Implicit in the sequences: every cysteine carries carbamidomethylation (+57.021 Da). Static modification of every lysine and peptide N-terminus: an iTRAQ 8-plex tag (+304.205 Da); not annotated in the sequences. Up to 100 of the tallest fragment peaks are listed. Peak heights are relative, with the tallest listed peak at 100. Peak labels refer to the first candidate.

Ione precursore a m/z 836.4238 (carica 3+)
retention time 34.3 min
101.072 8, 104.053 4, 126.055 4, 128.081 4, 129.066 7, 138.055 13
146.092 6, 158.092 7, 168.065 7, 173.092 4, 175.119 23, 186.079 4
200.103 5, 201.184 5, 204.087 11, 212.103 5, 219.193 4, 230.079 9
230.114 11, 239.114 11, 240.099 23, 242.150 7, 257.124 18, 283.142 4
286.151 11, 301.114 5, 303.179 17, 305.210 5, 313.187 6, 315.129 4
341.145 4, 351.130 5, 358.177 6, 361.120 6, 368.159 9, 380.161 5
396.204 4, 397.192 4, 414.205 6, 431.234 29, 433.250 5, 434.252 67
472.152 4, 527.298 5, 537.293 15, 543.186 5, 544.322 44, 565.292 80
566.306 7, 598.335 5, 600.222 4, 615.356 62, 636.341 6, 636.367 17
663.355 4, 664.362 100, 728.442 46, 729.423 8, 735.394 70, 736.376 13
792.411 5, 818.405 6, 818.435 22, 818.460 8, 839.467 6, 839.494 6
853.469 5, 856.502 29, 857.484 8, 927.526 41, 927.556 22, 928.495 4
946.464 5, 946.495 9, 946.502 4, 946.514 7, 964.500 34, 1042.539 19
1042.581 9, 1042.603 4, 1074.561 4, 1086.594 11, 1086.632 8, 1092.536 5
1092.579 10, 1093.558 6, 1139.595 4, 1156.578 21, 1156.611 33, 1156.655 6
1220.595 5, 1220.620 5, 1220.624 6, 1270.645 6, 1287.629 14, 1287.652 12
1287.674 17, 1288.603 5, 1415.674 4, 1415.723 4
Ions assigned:
| m/z | ion |
|---|---|
| 175.119 | y1 |
| 303.179 | y2 |
| 431.234 | y3 |
| 544.322 | y4 |
| 615.356 | y5 |
| 728.442 | y6 |
| 856.502 | y7 |
| 927.526 | y8 |
| 1042.581 | y9 |
| 1156.611 | y10 |
| 1287.652 | y11 |
| 1415.723 | y12 |
| 434.252 | b1 |
| 565.292 | b2 |
| 664.362 | b3 |
| 735.394 | b4 |
| 964.500 | b6 |
| 1092.579 | b7 |
| 1220.624 | b8 |
| 158.092 | y1-NH3 |
| 286.151 | y2-NH3 |
| 414.205 | y3-NH3 |
| 527.298 | y4-NH3 |
| 598.335 | y5-NH3 |
| 839.467 | y7-NH3 |
| 1139.595 | y10-NH3 |
| 1270.645 | y11-NH3 |
| 818.435 | b5-H2O |
| 946.495 | b6-H2O |
| 1074.561 | b7-H2O |
| 537.293 | a2 |
| 636.367 | a3 |
| 173.092 | internal AT |
| 200.103 | internal AQ |
| 212.103 | internal TQ-H2O |
| 230.079 | internal ND |
| 230.114 | internal TQ |
| 242.150 | internal QL |
| 257.124 | internal QQ |
| 301.114 | internal NDA |
| 313.187 | internal AQL |
| 315.129 | internal DAQ |
| 361.120 | internal MND |
| 101.072 | imm Q |
| 104.053 | imm M |
| 305.210 | intact tag |
Call: EMVATQQQMNDAQLALQQR (99%)
PTMs: only the fixed ones
Molecular formula: C96[13C]7H175N32[15N]O35S2
Calculated monoisotopic mass: 2506.2575 Da
Explained intensity: 70%
Cleavages seen: 17 of 18
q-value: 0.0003
Source protein: NADH dehydrogenase [ubiquinone] 1 beta subcomplex subunit 7 (NDUFB7, A0ABI8AS26)
Organism: Felis catus
Neutral mass: 2506.250 Da

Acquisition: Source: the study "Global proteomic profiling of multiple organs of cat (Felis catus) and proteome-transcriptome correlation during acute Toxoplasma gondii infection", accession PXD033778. The biological material was derived from Felis catus. Protein cleavage by trypsin. Note that the instrument was TripleTOF 5600.